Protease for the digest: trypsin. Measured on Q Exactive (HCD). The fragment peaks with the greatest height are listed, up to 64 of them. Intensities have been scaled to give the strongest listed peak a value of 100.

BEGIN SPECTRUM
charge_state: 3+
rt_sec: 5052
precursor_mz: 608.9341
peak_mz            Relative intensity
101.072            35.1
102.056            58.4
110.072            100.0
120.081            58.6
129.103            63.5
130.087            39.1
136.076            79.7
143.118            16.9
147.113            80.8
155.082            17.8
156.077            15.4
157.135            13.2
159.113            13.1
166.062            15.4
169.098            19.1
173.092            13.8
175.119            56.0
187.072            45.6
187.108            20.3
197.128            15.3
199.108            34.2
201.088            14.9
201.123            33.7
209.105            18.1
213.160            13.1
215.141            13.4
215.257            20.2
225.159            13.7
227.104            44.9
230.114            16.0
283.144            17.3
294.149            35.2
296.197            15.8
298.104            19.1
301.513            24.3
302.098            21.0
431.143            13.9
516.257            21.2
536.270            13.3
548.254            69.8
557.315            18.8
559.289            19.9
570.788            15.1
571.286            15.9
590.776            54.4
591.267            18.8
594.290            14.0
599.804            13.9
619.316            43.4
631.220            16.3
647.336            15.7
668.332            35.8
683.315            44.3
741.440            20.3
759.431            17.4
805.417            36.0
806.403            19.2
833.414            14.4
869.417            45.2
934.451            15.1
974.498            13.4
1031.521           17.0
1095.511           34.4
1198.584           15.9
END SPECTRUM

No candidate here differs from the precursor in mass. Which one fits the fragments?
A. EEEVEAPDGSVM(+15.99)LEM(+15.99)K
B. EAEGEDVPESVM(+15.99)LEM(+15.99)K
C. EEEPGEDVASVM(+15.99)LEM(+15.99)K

B - EAEGEDVPESVM(+15.99)LEM(+15.99)K.

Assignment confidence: 0.99
Peak identities: 102.056 is a1, 129.103 is y1-H2O, 130.087 is y1-NH3, 147.113 is y1, 173.092 is a2, 201.088 is b2, 294.149 is y2, 302.098 is GED internal, 431.143 is EGED internal, 516.257 is y9-CH4SO^2, 536.270 is y4, 548.254 is y9^2, 619.316 is y5-CH4SO, 631.220 is b6, 683.315 is y5, 805.417 is y7-CH4SO, 869.417 is y7, 934.451 is y8-CH4SO, 1095.511 is y9